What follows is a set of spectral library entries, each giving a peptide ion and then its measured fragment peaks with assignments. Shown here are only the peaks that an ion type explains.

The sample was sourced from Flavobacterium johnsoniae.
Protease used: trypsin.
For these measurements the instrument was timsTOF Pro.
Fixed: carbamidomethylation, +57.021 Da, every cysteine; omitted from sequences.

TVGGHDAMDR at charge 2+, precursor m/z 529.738
421.192 5 y_3
492.222 12 y_4
567.254 6 b_6
607.250 20 y_5
801.329 5 y_7
840.340 5 y_8-H2O
858.354 100 y_8
884.353 2 b_9
1058.471 69 prec
Chance of being right: 0.99